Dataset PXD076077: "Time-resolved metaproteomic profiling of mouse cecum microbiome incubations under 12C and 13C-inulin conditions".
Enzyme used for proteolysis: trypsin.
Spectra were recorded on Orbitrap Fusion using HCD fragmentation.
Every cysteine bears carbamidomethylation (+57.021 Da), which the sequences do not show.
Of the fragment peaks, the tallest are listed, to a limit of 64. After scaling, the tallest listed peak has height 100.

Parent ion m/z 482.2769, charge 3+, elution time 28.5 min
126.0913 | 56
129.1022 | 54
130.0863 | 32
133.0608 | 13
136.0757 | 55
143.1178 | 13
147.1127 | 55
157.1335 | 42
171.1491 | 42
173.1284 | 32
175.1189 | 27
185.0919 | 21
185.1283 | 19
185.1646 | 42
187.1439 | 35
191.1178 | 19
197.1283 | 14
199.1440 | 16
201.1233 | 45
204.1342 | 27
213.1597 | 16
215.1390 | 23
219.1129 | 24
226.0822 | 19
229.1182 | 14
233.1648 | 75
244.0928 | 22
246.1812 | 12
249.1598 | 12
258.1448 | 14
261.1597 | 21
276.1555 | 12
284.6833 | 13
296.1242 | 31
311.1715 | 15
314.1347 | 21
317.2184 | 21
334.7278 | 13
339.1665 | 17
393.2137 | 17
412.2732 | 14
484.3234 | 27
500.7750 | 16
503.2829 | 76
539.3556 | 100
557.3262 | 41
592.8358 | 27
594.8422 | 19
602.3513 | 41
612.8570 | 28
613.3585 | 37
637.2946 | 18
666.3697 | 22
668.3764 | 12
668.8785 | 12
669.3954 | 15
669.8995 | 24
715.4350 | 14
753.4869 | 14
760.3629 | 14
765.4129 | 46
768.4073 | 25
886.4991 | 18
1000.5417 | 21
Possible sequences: {"IFALNSNKPLAEK": "99%"}
Modifications: none
Molecular formula: C66H109N17O19
Monoisotopic mass: 1443.8086 Da
Intensity explained: 23%
Cleavages seen: 7 of 12
Observed mass: 1443.809 Da
Fragment ions: 147.1127 y1 | 276.1555 y2 | 557.3262 y5 | 886.4991 y8 | 1000.5417 y9 | 500.7750 y9^2 | 592.8358 y11^2 | 666.3697 y12^2 | 261.1597 b2 | 129.1022 y1-H2O | 130.0863 y1-NH3 | 258.1448 y2-H2O | 233.1648 a2